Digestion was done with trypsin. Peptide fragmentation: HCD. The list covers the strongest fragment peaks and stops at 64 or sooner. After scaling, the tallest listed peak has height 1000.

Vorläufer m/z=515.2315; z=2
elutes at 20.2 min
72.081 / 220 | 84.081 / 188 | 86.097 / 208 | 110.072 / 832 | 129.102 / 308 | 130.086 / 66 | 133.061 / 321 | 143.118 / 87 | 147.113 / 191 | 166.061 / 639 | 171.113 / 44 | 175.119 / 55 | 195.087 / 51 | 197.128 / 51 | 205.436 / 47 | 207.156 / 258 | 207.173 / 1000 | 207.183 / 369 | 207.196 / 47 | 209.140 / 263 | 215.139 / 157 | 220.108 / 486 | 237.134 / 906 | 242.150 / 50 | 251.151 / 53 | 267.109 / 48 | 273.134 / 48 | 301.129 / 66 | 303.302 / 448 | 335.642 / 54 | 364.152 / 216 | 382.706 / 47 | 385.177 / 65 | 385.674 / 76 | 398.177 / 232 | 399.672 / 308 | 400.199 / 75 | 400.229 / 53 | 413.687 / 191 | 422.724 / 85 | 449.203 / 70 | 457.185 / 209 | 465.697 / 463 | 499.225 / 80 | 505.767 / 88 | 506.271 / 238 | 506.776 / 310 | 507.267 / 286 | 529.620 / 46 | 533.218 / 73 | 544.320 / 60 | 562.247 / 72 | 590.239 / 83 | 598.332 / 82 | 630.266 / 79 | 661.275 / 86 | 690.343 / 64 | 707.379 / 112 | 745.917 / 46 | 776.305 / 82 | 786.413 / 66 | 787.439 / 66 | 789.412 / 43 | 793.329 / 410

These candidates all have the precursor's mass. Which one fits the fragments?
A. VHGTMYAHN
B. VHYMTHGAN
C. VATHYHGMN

The peptide is VHYMTHGAN (B). Match counts for b and y ions: 5 for A, 11 for B and 4 for C.

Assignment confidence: 99%
What each peak is: imm V at 72.08; imm H at 110.07; y1 at 133.06; a2 at 209.14; b2 at 237.13; b6^2+ at 385.18; y4 at 398.18; b3 at 400.20; b7^2+ at 413.69; b8^2+ at 449.20; y8-NH3^2+ at 457.19; y8^2+ at 465.70; y5 at 499.23; HYMT internal at 533.22; y6 at 630.27; y7-NH3 at 776.31; y7 at 793.33